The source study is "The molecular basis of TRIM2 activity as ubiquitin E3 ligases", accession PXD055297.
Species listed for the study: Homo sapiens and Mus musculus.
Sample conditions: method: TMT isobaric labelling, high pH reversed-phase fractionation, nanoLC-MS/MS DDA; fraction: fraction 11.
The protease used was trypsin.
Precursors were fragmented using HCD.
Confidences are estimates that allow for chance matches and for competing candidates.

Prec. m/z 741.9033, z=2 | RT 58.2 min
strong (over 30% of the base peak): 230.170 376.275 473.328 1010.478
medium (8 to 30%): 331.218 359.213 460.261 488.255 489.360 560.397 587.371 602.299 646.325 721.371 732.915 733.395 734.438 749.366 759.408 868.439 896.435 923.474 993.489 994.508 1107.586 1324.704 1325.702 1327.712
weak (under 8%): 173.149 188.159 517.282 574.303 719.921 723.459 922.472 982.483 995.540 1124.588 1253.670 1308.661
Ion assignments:
- y1+, 376.275
- y2+, 473.328
- y3+, 587.371
- y4+, 734.438
- y7+, 1124.588
- b1+, 359.213
- b2+, 488.255
- b3+, 602.299
- b4+, 749.366
- b5+, 896.435
- b6+, 1010.478
- a1+, 331.218
- a2+, 460.261
- a3+, 574.303
- a4+, 721.371
- a5+, 868.439
- a6+, 982.483
- prec-NH3++, 733.395
- cleaved tag, 230.170
Candidate sequences:
1. (tmt)-EENFFNPK(tmt): 99%
PTMs: a TMT 6/10/11-plex tag on the N-terminus and a TMT 6/10/11-plex tag on K8; Monoisotopic mass: 1481.7920 Da; Mass error: +0.0 ppm; Intensity explained: 70%; Cleavages seen: 7 of 7; Observed mass: 1481.792 Da; Order taken from the database: none
Probably mixed in: (tmt)-GTEELYAIK(tmt) [z=2] - y2+ 489.360, b3+ 517.282, y3+ 560.397, b4+ 646.325, y4+ 723.459, b5+ 759.408, b6+ 922.472